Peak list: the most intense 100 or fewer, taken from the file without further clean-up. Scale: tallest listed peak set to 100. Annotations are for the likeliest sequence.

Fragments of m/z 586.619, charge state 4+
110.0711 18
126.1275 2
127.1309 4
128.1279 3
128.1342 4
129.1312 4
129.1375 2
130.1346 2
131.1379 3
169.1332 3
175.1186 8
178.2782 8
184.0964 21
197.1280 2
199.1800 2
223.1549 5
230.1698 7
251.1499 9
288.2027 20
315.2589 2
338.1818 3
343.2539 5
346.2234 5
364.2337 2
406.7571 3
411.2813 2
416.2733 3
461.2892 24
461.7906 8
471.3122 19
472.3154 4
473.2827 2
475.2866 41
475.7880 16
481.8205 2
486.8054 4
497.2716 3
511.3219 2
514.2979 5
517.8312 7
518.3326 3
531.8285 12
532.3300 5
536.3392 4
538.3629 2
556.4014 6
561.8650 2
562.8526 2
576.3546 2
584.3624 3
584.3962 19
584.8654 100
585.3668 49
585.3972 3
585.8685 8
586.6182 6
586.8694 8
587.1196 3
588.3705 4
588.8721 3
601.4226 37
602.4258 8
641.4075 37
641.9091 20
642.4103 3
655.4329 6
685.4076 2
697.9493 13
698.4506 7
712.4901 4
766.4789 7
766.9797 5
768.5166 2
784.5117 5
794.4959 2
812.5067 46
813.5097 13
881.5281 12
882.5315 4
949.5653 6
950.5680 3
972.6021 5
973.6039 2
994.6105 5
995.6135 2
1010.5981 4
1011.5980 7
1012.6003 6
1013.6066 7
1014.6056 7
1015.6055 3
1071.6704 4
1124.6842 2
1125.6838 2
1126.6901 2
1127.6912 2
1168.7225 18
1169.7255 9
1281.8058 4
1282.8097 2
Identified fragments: y1 +R (175.1186) | y2 +I (288.2027) | y4 +PE (514.2979) | y6 +TK[TMT6plex] (972.6021) | y6++ (486.8054) | y7 +V (1071.6704) | y7++ (536.3392) | y8 +P (1168.7225) | y8++ (584.8654) | y9 +L (1281.8058) | y9++ (641.4075) | y10++ +L (697.9493) | y11++ +H (766.4789) | y11+++ (511.3219) | b1 +[TMT6plex]-L (343.2539) | b2 +Q (471.3122) | b3 +I (584.3962) | b4 +K[Succinyl] (812.5067) | b4++ (406.7571) | b5 +H (949.5653) | b5++ (475.2866) | b6++ +L (531.8285) | b7++ +L (588.3705) | y4-NH3 (497.2716) | y8-NH3++ (576.3546) | b4-H2O (794.4959) | a1 (315.2589) | a3 (556.4014) | a4 (784.5117) | p++++ (586.6182) | internal-PV-CO (169.1332) | internal-PV (197.1280) | internal-HL-CO (223.1549) | internal-HL (251.1499) | internal-HLL (364.2337) | internal-HLLP (461.2892) | internal-K[TMT6plex]PE (584.3624) | internal-PVTK[TMT6plex] (655.4329) | internal-TK[TMT6plex]PE (685.4076) | internal-PVTK[TMT6plex]PE (881.5281) | imm(H) (110.0711) | cleaved tag (230.1698) | tag reporter (126.1275) | tag reporter (127.1309) | tag reporter (128.1279) | tag reporter (128.1342) | tag reporter (129.1312) | tag reporter (129.1375) | tag reporter (130.1346) | tag reporter (131.1379) | b2 isotope (472.3154) | b5++ isotope (475.7880) | b6++ isotope (532.3300) | y8++ isotope (585.3668) | b3 isotope (585.3972) | y8++ 2nd isotope (585.8685) | p++++ isotope (586.8694) | p++++ 2nd isotope (587.1196) | b7++ isotope (588.8721) | y9++ isotope (641.9091) | y9++ 2nd isotope (642.4103) | y10++ isotope (698.4506) | y11++ isotope (766.9797) | b4 isotope (813.5097) | internal-PVTK[TMT6plex]PE isotope (882.5315) | b5 isotope (950.5680) | y6 isotope (973.6039) | y8 isotope (1169.7255) | y9 isotope (1282.8097)
Top candidate: [TMT6plex]-LQIK[Succinyl]HLLPVTK[TMT6plex]PEIR
Match confidence: fairly confident
Other contenders: none found
PTMs: a TMT 6/10/11-plex tag on the N-terminus, succinylation on K4 and a TMT 6/10/11-plex tag on K11; Chemical formula: C103[13C]8H189N25[15N]2O27; Theoretical neutral mass: 2342.4455 Da; Matched intensity: 80%; Bond coverage: 12 of 14; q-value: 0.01; Precursor neutral mass: 2342.447 Da

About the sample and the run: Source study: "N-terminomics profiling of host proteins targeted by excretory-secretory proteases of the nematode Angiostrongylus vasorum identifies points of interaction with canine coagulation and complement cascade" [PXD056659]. Organisms in this study: Canis lupus familiaris and Angiostrongylus vasorum. The sample: material: serum; health: healthy; tmt channels: Angiostrongylus vasorum ESP-treated and PBS control, 5 dogs each; extract: post-polymer N-terminal peptides (TAILS). Proteins were digested with trypsin. The spectra come from Orbitrap Fusion Lumos, and fragmentation was by HCD.